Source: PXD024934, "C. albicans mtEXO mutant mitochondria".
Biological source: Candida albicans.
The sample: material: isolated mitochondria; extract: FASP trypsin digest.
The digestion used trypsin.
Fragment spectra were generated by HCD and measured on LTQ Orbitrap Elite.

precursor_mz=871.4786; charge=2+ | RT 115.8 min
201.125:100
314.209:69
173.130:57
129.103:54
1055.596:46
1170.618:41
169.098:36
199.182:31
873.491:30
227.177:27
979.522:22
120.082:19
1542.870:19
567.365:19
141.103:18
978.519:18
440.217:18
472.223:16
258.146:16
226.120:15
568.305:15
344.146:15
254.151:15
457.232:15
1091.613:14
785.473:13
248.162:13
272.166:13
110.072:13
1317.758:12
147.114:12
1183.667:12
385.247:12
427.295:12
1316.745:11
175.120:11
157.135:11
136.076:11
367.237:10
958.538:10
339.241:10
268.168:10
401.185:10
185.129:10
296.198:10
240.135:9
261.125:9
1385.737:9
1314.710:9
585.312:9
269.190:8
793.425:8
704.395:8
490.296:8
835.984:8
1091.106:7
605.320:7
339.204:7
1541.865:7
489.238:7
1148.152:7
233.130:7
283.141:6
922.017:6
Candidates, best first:
  SLGVAMQGNVFAPVVPR (confidence 0.99)
Modifications: none; Elemental formula: C78H128N22O21S; Calculated mass: 1740.9345 Da; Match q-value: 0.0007; Order taken from the database: S1-L2, G8-V10, F11-A12, P13-P16
Marked peaks:
120.082	imm F
173.130	a2
175.120	y1
201.125	b2
240.135	b3-H2O
258.146	b3
268.168	internal APV
296.198	internal PVV
339.204	b4-H2O
367.237	internal APVV
567.365	y5
785.473	y7
1055.596	y10
1183.667	y11
1314.710	y12
1385.737	y13